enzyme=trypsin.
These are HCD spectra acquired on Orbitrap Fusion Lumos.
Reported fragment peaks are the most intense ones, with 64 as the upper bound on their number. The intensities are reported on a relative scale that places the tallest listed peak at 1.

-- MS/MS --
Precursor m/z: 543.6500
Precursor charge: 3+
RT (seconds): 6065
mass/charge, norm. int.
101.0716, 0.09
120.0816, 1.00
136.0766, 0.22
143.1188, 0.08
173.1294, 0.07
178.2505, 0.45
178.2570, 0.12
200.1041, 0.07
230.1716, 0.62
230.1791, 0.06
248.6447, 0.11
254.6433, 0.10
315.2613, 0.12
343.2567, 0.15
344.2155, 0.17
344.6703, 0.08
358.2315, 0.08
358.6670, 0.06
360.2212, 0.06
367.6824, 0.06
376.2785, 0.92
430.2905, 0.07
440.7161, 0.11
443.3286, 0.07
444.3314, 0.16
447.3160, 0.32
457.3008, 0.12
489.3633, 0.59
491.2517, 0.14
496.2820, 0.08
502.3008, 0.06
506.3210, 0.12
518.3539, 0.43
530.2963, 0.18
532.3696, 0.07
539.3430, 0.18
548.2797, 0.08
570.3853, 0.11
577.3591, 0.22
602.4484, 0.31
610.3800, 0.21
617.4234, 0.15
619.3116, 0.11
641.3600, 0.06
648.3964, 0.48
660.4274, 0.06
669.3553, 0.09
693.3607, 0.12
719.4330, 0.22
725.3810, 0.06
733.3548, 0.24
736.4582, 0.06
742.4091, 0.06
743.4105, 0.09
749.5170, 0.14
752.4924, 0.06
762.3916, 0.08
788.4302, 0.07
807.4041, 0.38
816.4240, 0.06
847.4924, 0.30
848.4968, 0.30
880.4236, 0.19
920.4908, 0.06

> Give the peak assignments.
101.0716 imm Q | 120.0816 imm F | 230.1716 tag ion | 344.2155 b_1 | 376.2785 y_1 | 489.3633 y_2 | 491.2517 b_2 | 602.4484 y_3 | 619.3116 b_3 | 669.3553 b_4-CH4SO | 733.3548 b_4 | 749.5170 y_4 | 816.4240 b_5-CH4SO | 880.4236 b_5

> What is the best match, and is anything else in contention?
{"[+229.1629]-NM[+15.9949]QNFFLLK[+229.1629]": 0.99}

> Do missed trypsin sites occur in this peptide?
Missed sites: 0.